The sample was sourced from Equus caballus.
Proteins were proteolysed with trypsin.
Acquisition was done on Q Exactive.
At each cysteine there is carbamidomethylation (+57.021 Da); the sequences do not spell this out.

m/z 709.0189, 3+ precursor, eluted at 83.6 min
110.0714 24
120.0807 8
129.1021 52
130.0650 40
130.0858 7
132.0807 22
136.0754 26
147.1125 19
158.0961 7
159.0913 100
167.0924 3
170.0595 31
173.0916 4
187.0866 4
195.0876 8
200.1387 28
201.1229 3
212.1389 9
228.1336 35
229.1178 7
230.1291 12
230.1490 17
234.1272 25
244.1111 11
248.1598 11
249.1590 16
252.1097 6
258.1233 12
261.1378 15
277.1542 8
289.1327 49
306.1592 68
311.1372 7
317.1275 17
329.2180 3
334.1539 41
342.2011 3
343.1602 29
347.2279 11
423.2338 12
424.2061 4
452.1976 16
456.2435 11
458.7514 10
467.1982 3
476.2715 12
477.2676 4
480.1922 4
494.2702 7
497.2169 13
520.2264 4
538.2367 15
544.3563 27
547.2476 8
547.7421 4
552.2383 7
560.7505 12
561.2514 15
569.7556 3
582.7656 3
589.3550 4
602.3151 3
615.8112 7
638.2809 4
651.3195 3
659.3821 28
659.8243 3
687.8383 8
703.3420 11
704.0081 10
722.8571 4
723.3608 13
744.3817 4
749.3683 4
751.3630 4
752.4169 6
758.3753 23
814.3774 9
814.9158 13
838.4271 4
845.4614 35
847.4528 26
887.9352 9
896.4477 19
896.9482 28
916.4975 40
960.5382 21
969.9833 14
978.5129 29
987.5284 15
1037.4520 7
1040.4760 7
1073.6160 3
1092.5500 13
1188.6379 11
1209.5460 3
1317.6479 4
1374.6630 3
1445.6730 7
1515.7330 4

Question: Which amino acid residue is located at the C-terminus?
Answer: It is lysine (K).

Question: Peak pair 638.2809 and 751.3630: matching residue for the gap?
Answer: The step is 113.0821; leucine or isoleucine (L/I) has residue mass 113.0841 and matches it.

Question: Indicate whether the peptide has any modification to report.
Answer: No, nothing to report.

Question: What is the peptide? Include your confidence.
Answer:
1. WAGHWLGDNTAAWDQLRK (prob. 0.99)

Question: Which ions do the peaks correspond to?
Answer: 147.11 -> y1, 544.36 -> y4, 659.38 -> y5, 845.46 -> y6, 423.23 -> y6++, 916.50 -> y7, 458.75 -> y7++, 987.53 -> y8, 494.27 -> y8++, 1317.65 -> y11, 1374.66 -> y12, 687.84 -> y12++, 744.38 -> y13++, 969.98 -> y17++, 258.12 -> b2, 452.20 -> b4, 638.28 -> b5, 751.36 -> b6, 1037.45 -> b9, 569.76 -> b10++, 1209.55 -> b11, 129.10 -> y1-H2O, 130.09 -> y1-NH3, 200.14 -> y3-NH3++, 896.95 -> y15-H2O++, 560.75 -> b10-H2O++, 230.13 -> a2, 424.21 -> a4, 703.34 -> prec-NH3+++, 110.07 -> imm. H, 159.09 -> imm. W, 561.25 -> b10-H2O++ 13C

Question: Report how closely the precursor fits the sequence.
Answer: Using the theoretical m/z of 709.0169, one obtains an error of +2.8 ppm.